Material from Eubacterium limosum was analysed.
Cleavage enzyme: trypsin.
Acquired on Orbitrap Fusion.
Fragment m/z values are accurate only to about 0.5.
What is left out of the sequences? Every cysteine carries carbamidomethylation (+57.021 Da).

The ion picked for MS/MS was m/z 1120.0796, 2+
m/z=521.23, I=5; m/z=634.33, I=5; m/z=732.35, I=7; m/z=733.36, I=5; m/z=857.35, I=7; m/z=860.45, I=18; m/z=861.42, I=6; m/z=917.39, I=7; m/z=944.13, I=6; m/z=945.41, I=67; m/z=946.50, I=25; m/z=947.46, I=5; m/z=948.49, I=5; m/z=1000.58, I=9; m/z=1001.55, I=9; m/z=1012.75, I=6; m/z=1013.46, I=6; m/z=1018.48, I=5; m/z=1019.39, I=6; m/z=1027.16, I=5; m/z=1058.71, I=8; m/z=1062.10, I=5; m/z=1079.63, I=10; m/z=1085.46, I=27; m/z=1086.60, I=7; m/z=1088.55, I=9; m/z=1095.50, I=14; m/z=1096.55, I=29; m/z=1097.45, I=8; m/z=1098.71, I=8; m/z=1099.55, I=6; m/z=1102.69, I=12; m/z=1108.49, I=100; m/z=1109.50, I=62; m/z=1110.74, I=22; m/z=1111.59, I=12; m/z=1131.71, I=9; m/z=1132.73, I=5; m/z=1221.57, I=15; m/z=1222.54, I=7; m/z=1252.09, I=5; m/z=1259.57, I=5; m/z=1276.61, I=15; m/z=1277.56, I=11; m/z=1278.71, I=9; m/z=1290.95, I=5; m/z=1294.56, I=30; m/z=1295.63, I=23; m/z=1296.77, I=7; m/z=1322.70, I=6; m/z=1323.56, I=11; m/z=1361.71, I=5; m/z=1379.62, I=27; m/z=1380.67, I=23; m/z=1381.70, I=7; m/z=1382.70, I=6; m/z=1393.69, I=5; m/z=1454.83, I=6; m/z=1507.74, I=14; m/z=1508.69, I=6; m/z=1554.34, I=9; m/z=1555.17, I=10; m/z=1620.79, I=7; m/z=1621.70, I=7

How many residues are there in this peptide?
Its length is 20 residues.

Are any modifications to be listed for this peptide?
No, nothing to report.

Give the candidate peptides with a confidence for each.
NIDYLLQGTIYPDVIESGTK (high)

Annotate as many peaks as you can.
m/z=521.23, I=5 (y5); m/z=634.33, I=5 (y6); m/z=732.35, I=7 (b6); m/z=733.36, I=5 (y7); m/z=857.35, I=7 (n/a); m/z=860.45, I=18 (b7); m/z=861.42, I=6 (b7 iso1); m/z=917.39, I=7 (b8); m/z=944.13, I=6 (n/a); m/z=945.41, I=67 (y9); m/z=946.50, I=25 (y9 iso1); m/z=947.46, I=5 (n/a); m/z=948.49, I=5 (n/a); m/z=1000.58, I=9 (b9-H2O); m/z=1001.55, I=9 (b9-NH3); m/z=1012.75, I=6 (n/a); m/z=1013.46, I=6 (n/a); m/z=1018.48, I=5 (b9); m/z=1019.39, I=6 (n/a); m/z=1027.16, I=5 (n/a); m/z=1058.71, I=8 (n/a); m/z=1062.10, I=5 (n/a); m/z=1079.63, I=10 (n/a); m/z=1085.46, I=27 (n/a); m/z=1086.60, I=7 (n/a); m/z=1088.55, I=9 (n/a); m/z=1095.50, I=14 (n/a); m/z=1096.55, I=29 (n/a); m/z=1097.45, I=8 (n/a); m/z=1098.71, I=8 (n/a); m/z=1099.55, I=6 (n/a); m/z=1102.69, I=12 (n/a); m/z=1108.49, I=100 (y10); m/z=1109.50, I=62 (y10 iso1); m/z=1110.74, I=22 (n/a); m/z=1111.59, I=12 (n/a); m/z=1131.71, I=9 (n/a); m/z=1132.73, I=5 (n/a); m/z=1221.57, I=15 (y11); m/z=1222.54, I=7 (y11 iso1); m/z=1252.09, I=5 (n/a); m/z=1259.57, I=5 (n/a); m/z=1276.61, I=15 (b11-H2O); m/z=1277.56, I=11 (n/a); m/z=1278.71, I=9 (n/a); m/z=1290.95, I=5 (n/a); m/z=1294.56, I=30 (b11); m/z=1295.63, I=23 (b11 iso1); m/z=1296.77, I=7 (n/a); m/z=1322.70, I=6 (y12); m/z=1323.56, I=11 (n/a); m/z=1361.71, I=5 (y13-H2O); m/z=1379.62, I=27 (y13); m/z=1380.67, I=23 (y13 iso1); m/z=1381.70, I=7 (n/a); m/z=1382.70, I=6 (n/a); m/z=1393.69, I=5 (n/a); m/z=1454.83, I=6 (n/a); m/z=1507.74, I=14 (y14); m/z=1508.69, I=6 (y14 iso1); m/z=1554.34, I=9 (n/a); m/z=1555.17, I=10 (n/a); m/z=1620.79, I=7 (y15); m/z=1621.70, I=7 (y15 iso1)

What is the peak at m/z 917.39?
The peak at m/z 917.39 comes from b8, that is, the first 8 residues (NIDYLLQG), charge 1+.

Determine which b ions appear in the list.
b6, b7, b8, b9 and b11.